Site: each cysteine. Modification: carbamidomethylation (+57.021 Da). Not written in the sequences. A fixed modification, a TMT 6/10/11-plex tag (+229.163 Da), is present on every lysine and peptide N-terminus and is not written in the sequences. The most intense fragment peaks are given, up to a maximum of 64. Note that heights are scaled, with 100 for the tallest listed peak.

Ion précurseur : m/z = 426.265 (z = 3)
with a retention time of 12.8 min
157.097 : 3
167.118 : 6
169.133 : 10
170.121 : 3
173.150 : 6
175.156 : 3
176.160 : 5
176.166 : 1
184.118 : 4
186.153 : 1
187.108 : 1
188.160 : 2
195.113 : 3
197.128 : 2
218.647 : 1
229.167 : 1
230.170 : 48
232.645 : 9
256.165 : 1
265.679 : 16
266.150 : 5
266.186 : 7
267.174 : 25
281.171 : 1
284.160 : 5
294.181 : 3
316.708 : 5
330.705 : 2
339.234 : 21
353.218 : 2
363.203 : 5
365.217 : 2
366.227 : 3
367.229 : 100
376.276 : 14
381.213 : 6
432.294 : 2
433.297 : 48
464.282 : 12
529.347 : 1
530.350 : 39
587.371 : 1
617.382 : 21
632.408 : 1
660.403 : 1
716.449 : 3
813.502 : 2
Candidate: HPPVSPGK [99%]
PTMs: only the fixed ones; Elemental formula: C53[13C]8H99N13[15N]2O14; Calculated monoisotopic mass: 1275.7705 Da; Share of listed intensity explained: 83%; Bond coverage: 7 of 7; Measured neutral mass: 1275.773 Da
Fragment annotation:
157.097 : 3 none
167.118 : 6 internal PP-CO
169.133 : 10 internal PV-CO
170.121 : 3 none
173.150 : 6 none
175.156 : 3 none
176.160 : 5 none
176.166 : 1 none
184.118 : 4 b1^2+
186.153 : 1 none
187.108 : 1 internal VS
188.160 : 2 none
195.113 : 3 internal PP
197.128 : 2 internal PV
218.647 : 1 none
229.167 : 1 none
230.170 : 48 intact tag
232.645 : 9 b2^2+
256.165 : 1 none
265.679 : 16 y3^2+
266.150 : 5 internal PVS-H2O
266.186 : 7 none
267.174 : 25 none
281.171 : 1 b3^2+
284.160 : 5 internal PVS
294.181 : 3 internal PPV
316.708 : 5 none
330.705 : 2 b4^2+
339.234 : 21 a1
353.218 : 2 none
363.203 : 5 none
365.217 : 2 b5-H2O^2+
366.227 : 3 none
367.229 : 100 b1
376.276 : 14 y1
381.213 : 6 internal PPVS
432.294 : 2 none
433.297 : 48 y2
464.282 : 12 b2
529.347 : 1 none
530.350 : 39 y3
587.371 : 1 none
617.382 : 21 y4
632.408 : 1 a4
660.403 : 1 b4
716.449 : 3 y5
813.502 : 2 y6

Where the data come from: Taxon: Rattus norvegicus. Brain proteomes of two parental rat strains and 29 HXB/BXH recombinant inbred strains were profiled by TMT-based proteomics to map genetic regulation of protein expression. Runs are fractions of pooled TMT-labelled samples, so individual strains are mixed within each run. Digest: trypsin. Acquired on Orbitrap Fusion with HCD.